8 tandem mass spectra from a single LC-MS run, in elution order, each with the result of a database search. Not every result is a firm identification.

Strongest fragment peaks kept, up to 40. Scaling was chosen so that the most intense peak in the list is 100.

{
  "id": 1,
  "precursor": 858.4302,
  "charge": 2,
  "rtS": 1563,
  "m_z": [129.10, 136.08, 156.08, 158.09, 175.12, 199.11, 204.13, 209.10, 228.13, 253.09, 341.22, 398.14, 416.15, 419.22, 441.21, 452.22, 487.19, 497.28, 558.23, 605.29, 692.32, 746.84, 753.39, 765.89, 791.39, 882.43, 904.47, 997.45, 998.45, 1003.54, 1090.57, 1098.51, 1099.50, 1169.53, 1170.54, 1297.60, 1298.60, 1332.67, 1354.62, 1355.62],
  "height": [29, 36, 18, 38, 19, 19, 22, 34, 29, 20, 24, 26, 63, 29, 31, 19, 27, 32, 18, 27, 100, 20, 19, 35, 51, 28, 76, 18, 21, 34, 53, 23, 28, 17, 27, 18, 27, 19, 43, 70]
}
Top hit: NAPTNQSVLVSGESGAGK
ID confidence: 99%
Modified residues: none | Calculated mass: 1714.8486 Da | Matched intensity: 42% | Taxon: Phaeodactylum tricornutum
Assigned peaks:
- y2, 204.13
- y5, 419.22
- y7, 605.29
- y8, 692.32
- y9, 791.39
- y10, 904.47
- y11, 1003.54
- y12, 1090.57
- y14, 1332.67
- y16^2+, 765.89
- y1-18, 129.10
- a2, 158.09
- int(PTNQ), 441.21

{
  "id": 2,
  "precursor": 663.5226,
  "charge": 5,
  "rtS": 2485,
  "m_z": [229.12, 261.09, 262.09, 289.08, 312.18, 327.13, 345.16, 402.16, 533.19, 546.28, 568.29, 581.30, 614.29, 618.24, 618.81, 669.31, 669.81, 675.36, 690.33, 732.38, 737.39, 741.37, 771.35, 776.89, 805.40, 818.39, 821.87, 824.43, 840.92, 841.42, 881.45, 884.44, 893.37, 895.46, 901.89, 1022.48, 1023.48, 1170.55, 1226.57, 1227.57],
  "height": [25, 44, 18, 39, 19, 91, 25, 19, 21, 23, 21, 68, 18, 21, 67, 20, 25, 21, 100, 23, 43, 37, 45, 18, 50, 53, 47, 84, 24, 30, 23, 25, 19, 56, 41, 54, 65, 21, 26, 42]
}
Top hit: ADVVPKTAENFRALC(+57.02)TGEQGFGFQGSSFHR
ID confidence: 60%
Could also be: none of these, 40%
Assigned peaks:
- y2, 312.18
- y4, 546.28
- y6, 690.33
- y7, 818.39
- y9, 1022.48
- y11, 1226.57
- y12-17^2+, 669.31
- y12-17^2+ 13C, 669.81
- y9 13C, 1023.48

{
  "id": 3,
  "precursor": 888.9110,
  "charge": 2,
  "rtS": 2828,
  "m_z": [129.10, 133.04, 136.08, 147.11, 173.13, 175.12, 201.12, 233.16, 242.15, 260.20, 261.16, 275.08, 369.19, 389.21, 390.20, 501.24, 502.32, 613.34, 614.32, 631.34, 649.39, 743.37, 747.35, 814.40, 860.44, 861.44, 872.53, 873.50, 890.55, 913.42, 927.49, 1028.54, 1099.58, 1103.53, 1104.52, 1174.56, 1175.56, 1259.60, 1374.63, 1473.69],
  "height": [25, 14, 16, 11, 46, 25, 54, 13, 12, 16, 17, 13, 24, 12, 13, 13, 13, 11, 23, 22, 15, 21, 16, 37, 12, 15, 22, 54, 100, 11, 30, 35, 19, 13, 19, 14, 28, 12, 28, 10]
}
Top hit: C(+57.02)NTNLANELGNLC(+57.02)QR
ID confidence: 90%
Modified residues: carbamidomethylation on C1 and carbamidomethylation on C13 | Calculated mass: 1775.8043 Da | Matched intensity: 14% | Taxon: Phaeodactylum tricornutum
Assigned peaks:
- y1, 175.12
- y6, 747.35
- y7, 860.44
- y9, 1103.53
- y10, 1174.56
- b2, 275.08
- y13-17^2+, 743.37
- a1, 133.04

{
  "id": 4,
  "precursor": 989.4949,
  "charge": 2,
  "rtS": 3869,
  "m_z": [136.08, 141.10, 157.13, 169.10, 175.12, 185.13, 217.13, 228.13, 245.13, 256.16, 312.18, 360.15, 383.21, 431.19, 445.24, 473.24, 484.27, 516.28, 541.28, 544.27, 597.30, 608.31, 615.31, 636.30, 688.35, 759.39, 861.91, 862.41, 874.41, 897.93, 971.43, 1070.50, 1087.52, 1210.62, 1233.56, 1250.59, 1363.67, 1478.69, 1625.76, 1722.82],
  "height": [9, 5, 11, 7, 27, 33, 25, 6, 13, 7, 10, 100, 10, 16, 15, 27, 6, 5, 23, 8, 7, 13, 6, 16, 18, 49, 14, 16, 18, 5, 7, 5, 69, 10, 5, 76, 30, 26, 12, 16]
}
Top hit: LAAPFDLYVNDAFGTAHR
ID confidence: 99%
Modified residues: none | Calculated mass: 1976.9745 Da | Matched intensity: 92% | Taxon: Phaeodactylum tricornutum
Assigned peaks:
- y1, 175.12
- y2, 312.18
- y3, 383.21
- y5, 541.28
- y6, 688.35
- y7, 759.39
- y8, 874.41
- y10, 1087.52
- y10^2+, 544.27
- y11, 1250.59
- y12, 1363.67
- y13, 1478.69
- y14, 1625.76
- y15, 1722.82
- y15^2+, 861.91
- b2, 185.13
- b3, 256.16
- b6, 615.31
- y9-17, 971.43
- y10-17, 1070.50
- y11-17, 1233.56
- b6-18, 597.30
- a2, 157.13
- int(AP-28), 141.10
- int(AP), 169.10
- int(PF-28), 217.13
- int(PF), 245.13
- int(PFD), 360.15
- int(APFD), 431.19
- int(PFDL), 473.24
- int(PFDLY), 636.30
- immonium Y, 136.08
- y15^2+ 13C, 862.41

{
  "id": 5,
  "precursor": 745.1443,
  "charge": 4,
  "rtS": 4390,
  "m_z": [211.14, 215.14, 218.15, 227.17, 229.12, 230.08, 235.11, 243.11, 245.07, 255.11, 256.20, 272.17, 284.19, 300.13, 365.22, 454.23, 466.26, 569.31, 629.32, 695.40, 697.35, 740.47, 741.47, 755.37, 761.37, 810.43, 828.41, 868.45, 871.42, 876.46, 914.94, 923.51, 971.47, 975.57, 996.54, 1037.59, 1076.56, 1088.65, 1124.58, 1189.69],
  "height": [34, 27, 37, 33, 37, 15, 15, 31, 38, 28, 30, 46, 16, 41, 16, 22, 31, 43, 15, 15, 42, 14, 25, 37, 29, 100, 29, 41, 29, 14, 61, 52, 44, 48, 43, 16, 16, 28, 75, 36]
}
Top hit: DLKPENLLLLSSDNDSNIKIADFGFAK
ID confidence: 99%
Modified residues: none | Calculated mass: 2976.5444 Da | Matched intensity: 48% | Taxon: Phaeodactylum tricornutum
Assigned peaks:
- y2, 218.15
- y3, 365.22
- y5, 569.31
- y7, 755.37
- y8, 868.45
- y9, 996.54
- y16^2+, 871.42
- y17^2+, 914.94
- y18^2+, 971.47
- b2, 229.12
- b6, 697.35
- b7, 810.43
- b8, 923.51
- int(LL), 227.17
- int(DN), 230.08
- int(PENL), 454.23

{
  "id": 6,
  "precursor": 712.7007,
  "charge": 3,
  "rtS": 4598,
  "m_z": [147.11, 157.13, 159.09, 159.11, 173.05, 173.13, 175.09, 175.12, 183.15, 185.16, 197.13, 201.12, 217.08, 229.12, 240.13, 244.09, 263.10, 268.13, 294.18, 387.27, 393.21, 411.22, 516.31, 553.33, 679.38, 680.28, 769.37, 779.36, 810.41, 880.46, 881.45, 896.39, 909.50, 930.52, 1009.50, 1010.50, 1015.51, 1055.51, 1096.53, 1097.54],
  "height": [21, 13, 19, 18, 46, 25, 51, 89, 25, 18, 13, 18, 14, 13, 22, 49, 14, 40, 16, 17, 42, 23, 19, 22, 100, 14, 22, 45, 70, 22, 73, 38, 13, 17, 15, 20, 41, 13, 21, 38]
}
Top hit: VSGPLVIADGMSGAAMYELVR
ID confidence: 99%
Modified residues: none | Calculated mass: 2135.0755 Da | Matched intensity: 44% | Taxon: Phaeodactylum tricornutum
Assigned peaks:
- y1, 175.12
- y3, 387.27
- y4, 516.31
- y5, 679.38
- y6, 810.41
- y7, 881.45
- y9, 1009.50
- y10, 1096.53
- b6, 553.33
- b10, 909.50
- y20-17^2+, 1010.50
- a2, 159.11
- int(ADG), 244.09

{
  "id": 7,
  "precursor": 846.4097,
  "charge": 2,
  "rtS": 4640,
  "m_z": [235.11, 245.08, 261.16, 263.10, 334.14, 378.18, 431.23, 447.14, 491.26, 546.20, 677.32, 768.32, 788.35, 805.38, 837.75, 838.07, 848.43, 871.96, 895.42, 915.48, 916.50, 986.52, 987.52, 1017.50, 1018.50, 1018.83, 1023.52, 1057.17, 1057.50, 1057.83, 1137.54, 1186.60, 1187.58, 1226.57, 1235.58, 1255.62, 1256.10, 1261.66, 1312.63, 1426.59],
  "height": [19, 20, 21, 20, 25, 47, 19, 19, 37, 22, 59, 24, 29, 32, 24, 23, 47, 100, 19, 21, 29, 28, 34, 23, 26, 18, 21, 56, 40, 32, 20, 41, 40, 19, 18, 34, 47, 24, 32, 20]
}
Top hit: TMAEC(+57.02)LAEELINAAR
ID confidence: 60%
Could also be: none of these, 40%
Assigned peaks:
- y4, 431.23
- y8, 915.48
- y9, 986.52
- y9 13C, 987.52

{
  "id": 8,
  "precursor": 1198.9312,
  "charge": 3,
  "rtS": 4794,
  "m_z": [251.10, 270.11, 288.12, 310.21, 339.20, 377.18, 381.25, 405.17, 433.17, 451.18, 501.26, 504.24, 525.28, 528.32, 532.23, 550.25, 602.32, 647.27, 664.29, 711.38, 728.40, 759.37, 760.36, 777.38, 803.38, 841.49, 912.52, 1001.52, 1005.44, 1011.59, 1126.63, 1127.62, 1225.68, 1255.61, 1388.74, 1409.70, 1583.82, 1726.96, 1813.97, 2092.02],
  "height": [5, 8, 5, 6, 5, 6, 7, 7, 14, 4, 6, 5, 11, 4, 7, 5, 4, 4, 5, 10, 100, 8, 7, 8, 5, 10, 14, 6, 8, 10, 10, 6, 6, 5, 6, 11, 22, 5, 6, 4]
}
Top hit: EASYVNIPVIAFC(+57.02)DSDSPLQYVDVAIPANNKGK
ID confidence: 90%
Modified residues: carbamidomethylation on C13 | Calculated mass: 3593.7712 Da | Matched intensity: 80% | Taxon: Phaeodactylum tricornutum
Assigned peaks:
- y7, 728.40
- y8, 841.49
- y9, 912.52
- y10, 1011.59
- y11, 1126.63
- y12, 1225.68
- y13, 1388.74
- y16, 1726.96
- y17, 1813.97
- y26^2+, 1409.70
- b3, 288.12
- b4, 451.18
- b5, 550.25
- b6, 664.29
- b7, 777.38
- y7-17, 711.38
- b3-18, 270.11
- b4-18, 433.17
- b5-18, 532.23
- b6-17, 647.27
- b7-18, 759.37
- b7-17, 760.36
- int(SY), 251.10
- int(IPV), 310.21
- int(PLQ), 339.20
- int(YVN), 377.18
- int(PVIA), 381.25
- int(PANNK), 525.28
- int(PVIAF), 528.32

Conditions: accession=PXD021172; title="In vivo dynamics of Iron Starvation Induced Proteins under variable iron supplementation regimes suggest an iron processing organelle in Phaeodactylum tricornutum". Biological source: Phaeodactylum tricornutum. Experimental condition: material: cells. Protease used: trypsin. The mass spectrometer was Q Exactive Plus.